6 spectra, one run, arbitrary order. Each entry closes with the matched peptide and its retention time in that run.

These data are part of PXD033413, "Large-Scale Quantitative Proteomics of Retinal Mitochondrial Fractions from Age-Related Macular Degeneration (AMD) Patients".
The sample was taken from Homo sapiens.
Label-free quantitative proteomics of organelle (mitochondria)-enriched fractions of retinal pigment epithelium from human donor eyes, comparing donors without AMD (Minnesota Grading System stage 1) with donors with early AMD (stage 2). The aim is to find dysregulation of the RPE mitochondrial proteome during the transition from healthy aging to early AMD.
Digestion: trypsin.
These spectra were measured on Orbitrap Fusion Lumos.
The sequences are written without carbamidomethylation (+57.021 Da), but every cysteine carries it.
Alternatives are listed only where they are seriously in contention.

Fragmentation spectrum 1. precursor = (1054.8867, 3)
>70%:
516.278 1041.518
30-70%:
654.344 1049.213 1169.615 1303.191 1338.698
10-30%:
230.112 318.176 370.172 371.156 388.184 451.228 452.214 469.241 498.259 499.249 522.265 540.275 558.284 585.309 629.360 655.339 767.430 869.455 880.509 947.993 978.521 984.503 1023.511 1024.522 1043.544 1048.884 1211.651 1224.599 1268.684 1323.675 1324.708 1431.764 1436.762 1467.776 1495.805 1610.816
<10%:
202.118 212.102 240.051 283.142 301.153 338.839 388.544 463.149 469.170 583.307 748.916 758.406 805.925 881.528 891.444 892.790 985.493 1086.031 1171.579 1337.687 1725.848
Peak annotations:
y3 +GNK 318.176
y5 +PT 516.278
y6 +L 629.360
y7 +E 758.406
y9 +PE 984.503
y11 +KG 1169.615
y11^2 585.309
y12 +V 1268.684
y14 +NL 1495.805
y15 +D 1610.816
y15^2 805.925
y16 +D 1725.848
y24^2 1303.191
y25^2 +A 1338.698
y27^2 +SV 1431.764
y28^3 +A 978.521
b2 +QT 230.112
b3 +A 301.153
b4 +S 388.184
b6 +VA 558.284
b7 +P 655.339
b10 +KEE 1041.518
b13 +VAI 1324.708
b17^2 891.444
b18^2 +L 947.993
y5-18 498.259
y5-17 499.249
b2-18 212.102
b3-18 283.142
b4-18 370.172
b4-17 371.156
b5-18 469.241
b6-18 540.275
b10-18 1023.511
b13-17^2 654.344
a2 202.118
precursor-18^3 1048.884
precursor-17^3 1049.213
internal-PKEEV 583.307
Likeliest peptide: QTASVAPKEEVAILDDNLVKGPEELPTGNK (prob. 99%)
Retention time: 93.4 min

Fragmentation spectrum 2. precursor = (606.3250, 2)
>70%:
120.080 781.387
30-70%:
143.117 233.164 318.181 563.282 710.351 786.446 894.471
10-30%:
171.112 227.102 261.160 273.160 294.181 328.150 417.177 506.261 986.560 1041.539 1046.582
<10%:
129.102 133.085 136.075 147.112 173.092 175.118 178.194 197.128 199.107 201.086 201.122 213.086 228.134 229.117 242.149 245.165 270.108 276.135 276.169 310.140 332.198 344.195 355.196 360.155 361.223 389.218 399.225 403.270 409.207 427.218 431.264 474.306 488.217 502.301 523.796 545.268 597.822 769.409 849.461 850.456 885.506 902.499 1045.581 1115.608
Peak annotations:
y1 +K 147.112
y2 +F 294.181
y3 +D 409.207
y4 +P 506.261
y5 +G 563.282
y6 +F 710.351
y7 +A 781.387
y8 +L 894.471
y9 +F 1041.539
b2 +GI 171.112
b3 +F 318.181
b4 +L 431.264
b5 +A 502.301
y1-18 129.102
y2-18 276.169
y5-18 545.268
a2 143.117
a4 403.270
a5 474.306
internal-PD 213.086
internal-IF-28 233.164
internal-IF 261.160
internal-GPD 270.108
internal-AFG 276.135
internal-FLA 332.198
internal-PDF 360.155
internal-LAFG 389.218
internal-FGPD 417.177
imm(F) 120.080
Likeliest peptide: GIFLAFGPDFK (prob. 99%)
Retention time: 131.0 min

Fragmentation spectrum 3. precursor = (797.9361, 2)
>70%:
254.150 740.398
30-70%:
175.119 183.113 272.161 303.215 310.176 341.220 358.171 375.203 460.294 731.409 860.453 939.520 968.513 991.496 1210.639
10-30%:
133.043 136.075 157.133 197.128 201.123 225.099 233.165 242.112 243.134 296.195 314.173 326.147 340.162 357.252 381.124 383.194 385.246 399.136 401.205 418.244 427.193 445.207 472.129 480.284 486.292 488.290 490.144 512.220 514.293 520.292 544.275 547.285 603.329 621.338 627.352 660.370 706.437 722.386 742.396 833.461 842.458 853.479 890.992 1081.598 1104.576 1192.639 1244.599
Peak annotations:
y3 +HTT 358.171
y4 +S 445.207
y5 +V 544.275
y7 +PV 740.398
y8 +I 853.479
y9 +D 968.513
y10 +I 1081.598
y11 +E 1210.639
b2 +LS 201.123
b3 +A 272.161
b4 +I 385.246
b5 +E 514.293
b7 +ID 742.396
y3-18 340.162
y4-18 427.193
y7-18 722.386
y8-18^2 418.244
y11-18 1192.639
b2-18 183.113
b3-18 254.150
a4 357.252
a5 486.292
internal-AIE 314.173
internal-SHT 326.147
internal-SAIE 401.205
internal-PVVSH 520.292
internal-PVVSHT 621.338
Likeliest peptide: LSAIEIDIPVVSHTT (prob. 99%)
Retention time: 119.8 min

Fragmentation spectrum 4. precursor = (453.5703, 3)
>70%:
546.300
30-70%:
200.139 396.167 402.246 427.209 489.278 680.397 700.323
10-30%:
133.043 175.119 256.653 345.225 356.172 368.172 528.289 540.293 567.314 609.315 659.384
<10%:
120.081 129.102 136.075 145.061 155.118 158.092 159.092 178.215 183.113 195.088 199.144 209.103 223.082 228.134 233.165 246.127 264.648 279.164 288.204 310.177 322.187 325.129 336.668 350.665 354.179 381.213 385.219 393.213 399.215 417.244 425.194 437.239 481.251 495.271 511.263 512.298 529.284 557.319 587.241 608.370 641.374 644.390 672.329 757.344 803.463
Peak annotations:
y1 +R 175.119
y2 +L 288.204
y3 +G 345.225
y4 +G 402.246
y5 +S 489.278
y6 +G 546.300
y7 +L 659.384
b3 +AFH 356.172
b4 +A 427.209
b5 +L 540.293
b6 +C 700.323
b6^2 350.665
y1-17 158.092
y4-17 385.219
y6-18 528.289
y6-18^2 264.648
y7-18 641.374
a4 399.215
a5 512.298
a6 672.329
internal-GS 145.061
internal-HA 209.103
internal-GGL 228.134
internal-HAL 322.187
imm(F) 120.081
imm(C(cam)) 133.043
Likeliest peptide: AFHALCLGSGGLR (prob. 99%)
Retention time: 59.4 min

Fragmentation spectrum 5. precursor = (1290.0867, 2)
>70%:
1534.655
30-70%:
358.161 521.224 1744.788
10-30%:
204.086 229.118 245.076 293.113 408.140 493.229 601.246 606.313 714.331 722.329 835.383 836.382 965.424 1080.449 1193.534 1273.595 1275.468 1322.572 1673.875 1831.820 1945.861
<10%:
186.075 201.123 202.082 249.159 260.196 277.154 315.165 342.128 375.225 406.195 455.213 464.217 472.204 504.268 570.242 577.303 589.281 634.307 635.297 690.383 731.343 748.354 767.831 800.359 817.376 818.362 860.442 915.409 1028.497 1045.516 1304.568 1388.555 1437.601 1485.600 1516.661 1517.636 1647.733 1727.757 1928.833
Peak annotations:
y2 +IK 260.196
y3 +D 375.225
y4 +E 504.268
y6 +SM 722.329
y7 +N 836.382
y8 +E 965.424
y9 +D 1080.449
y10 +I 1193.534
y11 +E 1322.572
y12 +D 1437.601
y13 +P 1534.655
y13^2 767.831
y14 +L 1647.733
y15 +P 1744.788
y16 +S 1831.820
y17 +N 1945.861
b2 +LD 229.118
b3 +E 358.161
b4 +Y 521.224
b5 +L 634.307
b6 +N 748.354
b7 +S 835.383
b9 +PL 1045.516
y11-18 1304.568
y13-18 1516.661
y13-17 1517.636
y15-17 1727.757
y17-17 1928.833
b7-18 817.376
b7-17 818.362
b8-17 915.409
b9-17 1028.497
a2 201.123
a4 493.229
a5 606.313
internal-NS 202.082
internal-DE 245.076
internal-YL-28 249.159
internal-YL 277.154
internal-EY 293.113
internal-LNS 315.165
internal-PDE 342.128
internal-EYL 406.195
internal-DEY 408.140
internal-LPDE 455.213
internal-IDEN 472.204
internal-PDEID 570.242
Likeliest peptide: LDEYLNSPLPDEIDENSMEDIK (prob. 99%)
Retention time: 114.8 min

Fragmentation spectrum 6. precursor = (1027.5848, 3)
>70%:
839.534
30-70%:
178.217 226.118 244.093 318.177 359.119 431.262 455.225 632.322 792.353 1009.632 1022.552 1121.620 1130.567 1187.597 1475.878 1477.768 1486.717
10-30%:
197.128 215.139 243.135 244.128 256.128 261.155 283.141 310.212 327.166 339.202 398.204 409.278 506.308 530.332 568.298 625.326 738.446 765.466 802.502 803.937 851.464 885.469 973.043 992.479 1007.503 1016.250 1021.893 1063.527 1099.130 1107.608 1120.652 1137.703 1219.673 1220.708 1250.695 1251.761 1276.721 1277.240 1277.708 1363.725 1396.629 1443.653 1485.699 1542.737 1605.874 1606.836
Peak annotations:
y2 +NK 261.155
y3 +G 318.177
y4 +L 431.262
y5 +V 530.332
y8 +PVL 839.534
y10 +GI 1009.632
y11 +Q 1137.703
y14 +PQL 1475.878
y14^2 738.446
y15^2 +K 802.502
y23^2 1276.721
b2 +IE 243.135
b8 885.469
b11^2 +HNL 625.326
b13 +LD 1477.768
b14 +K 1605.874
b20^2 1121.620
b22^2 +PV 1219.673
y2-17 244.128
y11-17 1120.652
a2 215.139
precursor-17^3 1021.893
internal-PV 197.128
internal-PQ 226.118
internal-NE 244.093
internal-IPV 310.212
internal-PQL 339.202
internal-PVLV 409.278
Likeliest peptide: IEASKNELHNLLDKPQLQGIPVLVLGNK (prob. 99%)
Retention time: 113.1 min